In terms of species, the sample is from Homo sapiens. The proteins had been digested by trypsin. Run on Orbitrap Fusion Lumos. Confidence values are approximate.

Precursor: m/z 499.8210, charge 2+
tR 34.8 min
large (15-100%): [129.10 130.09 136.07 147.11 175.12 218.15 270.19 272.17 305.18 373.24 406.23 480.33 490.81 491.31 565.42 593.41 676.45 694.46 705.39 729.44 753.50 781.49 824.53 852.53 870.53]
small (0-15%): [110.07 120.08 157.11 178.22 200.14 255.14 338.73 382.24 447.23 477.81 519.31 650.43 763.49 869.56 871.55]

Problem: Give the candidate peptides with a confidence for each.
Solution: RIPIITSAK
Confidence in the match: almost certain, 99%

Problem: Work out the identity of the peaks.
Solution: {"147.11": "y1", "852.53": "b8", "129.10": "y1-H2O", "824.53": "a8", "593.41": "b5", "480.33": "b4", "781.49": "b7", "694.46": "b6", "305.18": "y3", "130.09": "y1-NH3", "218.15": "y2", "406.23": "y4", "491.31": "parent-NH3^2+", "676.45": "b6-H2O", "565.42": "a5", "729.44": "y7", "490.81": "parent-H2O^2+", "753.50": "a7", "270.19": "b2", "382.24": "b7-H2O^2+", "519.31": "y5", "338.73": "b6-H2O^2+", "200.14": "y2-H2O"}

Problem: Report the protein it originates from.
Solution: Microfibrillar-associated protein 3-like (MFAP3L, O75121), residues 207 to 215 (shared; other genes: 1).

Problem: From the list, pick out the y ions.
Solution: y1, y2, y3, y4, y5 and y7.